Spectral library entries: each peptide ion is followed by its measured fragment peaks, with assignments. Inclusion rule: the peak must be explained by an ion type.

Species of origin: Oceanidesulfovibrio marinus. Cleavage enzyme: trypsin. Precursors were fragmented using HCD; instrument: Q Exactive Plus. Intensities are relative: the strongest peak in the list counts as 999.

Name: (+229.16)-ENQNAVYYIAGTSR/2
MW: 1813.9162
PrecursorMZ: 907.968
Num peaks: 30
136.076 368 Imm-Y
175.119 347 y1+
230.170 615 tag ion
245.124 114 y2-NH3+
262.151 82 y2+
331.217 211 a1+
359.212 569 b1+
403.194 101 y4-NH3+
420.219 182 y4+
473.255 242 b2+
474.228 103 y5-NH3+
491.257 187 y5+
573.318 96 a3+
601.314 194 b3+
604.340 124 y6+
715.357 194 b4+
767.403 157 y7+
786.393 294 b5+
885.462 445 b6+
898.959 351 precursor-H2O++
899.455 999 precursor-NH3++
930.466 263 y8+
1029.536 151 y9+
1048.525 317 b7+
1100.574 124 y10+
1211.588 216 b8+
1214.613 140 y11+
1324.673 138 b9+
1342.678 88 y12+
1456.718 200 y13+
Match probability: 99%

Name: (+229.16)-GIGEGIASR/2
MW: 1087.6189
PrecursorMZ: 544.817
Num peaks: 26
112.087 210 Imm-R-NH3
157.109 53 y1-H2O+
158.092 425 y1-NH3+
159.076 50 internal AS
175.119 999 y1+
230.170 567 tag ion
245.125 437 y2-NH3+
262.151 51 y2+
287.191 196 b1+
316.161 216 y3-NH3+
333.188 77 y3+
372.280 173 a2+
400.277 212 b2+
457.298 100 b3+
503.293 457 y5+
535.812 392 precursor-H2O++
558.345 84 a4+
586.340 357 b4+
643.361 483 b5+
689.357 248 y7+
728.449 224 a6+
756.446 489 b6+
802.445 87 y8+
827.482 398 b7+
886.523 51 a8+
914.514 179 b8+
Match probability: 99%

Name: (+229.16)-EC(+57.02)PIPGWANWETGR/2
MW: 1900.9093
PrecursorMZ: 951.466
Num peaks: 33
112.087 61 Imm-R-NH3
157.108 62 y1-H2O+
158.092 95 y1-NH3+
159.091 156 Imm-W
175.119 446 y1+
230.170 978 tag ion
232.140 58 y2+
316.161 70 y3-NH3+
331.217 231 a1+
333.187 387 y3+
359.212 728 b1+
371.174 146 internal C(+57.02)PI
462.228 63 y4+
491.248 244 a2+
519.242 785 b2+
616.296 226 b3+
648.310 64 y5+
701.384 479 a4+
729.379 999 b4+
762.351 60 y6+
763.355 66 y13-H2O++
833.387 100 y7+
883.453 65 b6+
942.458 134 precursor-H2O++
942.954 226 precursor-NH3++
1069.535 68 b7+
1156.520 77 y10-NH3+
1173.542 942 y10+
1254.613 78 b9+
1383.679 406 y12+
1525.708 145 y13-H2O+
1543.706 160 y13+
1544.714 169 y13+ M+1
Match probability: 99%

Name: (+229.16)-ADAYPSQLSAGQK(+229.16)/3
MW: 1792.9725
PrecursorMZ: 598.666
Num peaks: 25
101.071 145 Imm-Q
136.075 199 Imm-Y
159.076 51 internal SA
167.081 98 internal PS-H2O
185.092 70 internal PS
201.123 41 internal LS
230.170 532 tag ion
273.212 37 a1+
295.139 244 internal PSQ-H2O
301.206 71 b1+
313.150 169 internal PSQ
376.275 598 y1+
416.233 68 b2+
487.271 212 b3+
504.334 157 y2+
561.355 622 y3+
622.338 83 a4+
632.391 280 y4+
650.334 999 b4+
719.424 412 y5+
816.406 95 b6-H2O+
832.508 83 y6+
834.419 101 b6+
944.466 36 b7-H2O+
962.477 172 b7+
Match probability: 99%

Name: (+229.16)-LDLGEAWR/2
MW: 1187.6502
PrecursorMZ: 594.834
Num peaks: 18
112.087 94 Imm-R-NH3
158.092 247 y1-NH3+
159.092 878 Imm-W
175.119 999 y1+
230.170 766 tag ion
315.259 109 a1+
343.254 216 b1+
344.171 224 y2-NH3+
432.234 397 y3+
458.280 667 b2+
571.365 102 b3+
628.386 139 b4+
729.435 116 a5+
731.383 568 y6+
757.429 507 b5+
828.466 568 b6+
846.409 186 y7+
1014.538 104 b7+
Match probability: 99%